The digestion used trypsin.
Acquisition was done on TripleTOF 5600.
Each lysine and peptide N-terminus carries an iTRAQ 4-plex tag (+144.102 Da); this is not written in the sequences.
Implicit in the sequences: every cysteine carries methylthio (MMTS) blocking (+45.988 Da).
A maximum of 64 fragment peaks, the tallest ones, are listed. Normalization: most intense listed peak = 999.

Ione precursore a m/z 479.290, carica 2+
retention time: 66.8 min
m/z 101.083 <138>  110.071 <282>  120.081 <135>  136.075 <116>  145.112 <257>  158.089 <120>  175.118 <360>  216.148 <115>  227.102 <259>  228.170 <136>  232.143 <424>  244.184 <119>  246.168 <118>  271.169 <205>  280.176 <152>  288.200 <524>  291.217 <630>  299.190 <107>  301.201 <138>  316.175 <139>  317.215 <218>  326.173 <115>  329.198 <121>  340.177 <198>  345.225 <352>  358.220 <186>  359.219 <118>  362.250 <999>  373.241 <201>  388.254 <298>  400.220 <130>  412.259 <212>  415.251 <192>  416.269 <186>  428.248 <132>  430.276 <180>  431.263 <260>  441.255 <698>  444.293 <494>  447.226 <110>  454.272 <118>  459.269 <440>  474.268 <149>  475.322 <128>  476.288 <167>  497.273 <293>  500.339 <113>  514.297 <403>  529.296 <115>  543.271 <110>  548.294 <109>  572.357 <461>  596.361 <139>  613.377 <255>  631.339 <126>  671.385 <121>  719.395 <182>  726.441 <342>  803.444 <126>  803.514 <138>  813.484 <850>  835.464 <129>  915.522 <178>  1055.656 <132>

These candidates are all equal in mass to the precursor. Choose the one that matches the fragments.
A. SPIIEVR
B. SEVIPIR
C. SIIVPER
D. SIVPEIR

D, SIVPEIR. Matched b and y ion counts: 4 for A, 4 for B, 5 for C and 8 for D.

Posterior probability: 0.99
Assigned peaks: {"y1+": 175.118, "b1+": 232.143, "y2+": 288.200, "internal VPE": 326.173, "b2+": 345.225, "y3-NH3+": 400.220, "b3+": 444.293, "y4-NH3+": 497.273, "y4+": 514.297, "y5+": 613.377, "y6+": 726.441}